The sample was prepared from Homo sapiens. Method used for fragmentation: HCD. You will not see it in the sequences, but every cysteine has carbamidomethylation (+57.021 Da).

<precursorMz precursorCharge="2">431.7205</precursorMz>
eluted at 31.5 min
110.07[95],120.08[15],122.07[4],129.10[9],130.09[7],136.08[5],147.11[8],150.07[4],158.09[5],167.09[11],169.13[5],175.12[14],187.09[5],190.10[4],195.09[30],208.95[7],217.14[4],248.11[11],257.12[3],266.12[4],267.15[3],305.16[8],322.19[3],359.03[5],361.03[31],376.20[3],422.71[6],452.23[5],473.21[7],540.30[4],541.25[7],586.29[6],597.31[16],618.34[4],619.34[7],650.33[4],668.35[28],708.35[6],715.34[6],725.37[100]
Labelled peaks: 110.07 = imm(H), 120.08 = imm(F), 158.09 = y1-NH3+, 167.09 = a2+, 175.12 = y1+, 195.09 = b2+, 248.11 = b3-H2O+, 257.12 = int(GAGA), 266.12 = b3+, 305.16 = y2-NH3+, 322.19 = y2+, 422.71 = parent-H2O++, 452.23 = y3-NH3+, 540.30 = y4+, 541.25 = b6+, 597.31 = y5+, 668.35 = y6+, 708.35 = y7-NH3+, 725.37 = y7+
Sequences that fit:
1. HGAGAFFR, probability 0.99
Calculated mass: 861.4246 Da
From protein: Zinc finger protein ZIC 1 (ZIC1, Q15915)
Residues: 208-215
Protein's organism: Homo sapiens
Order not shown by the fragments: A5-F6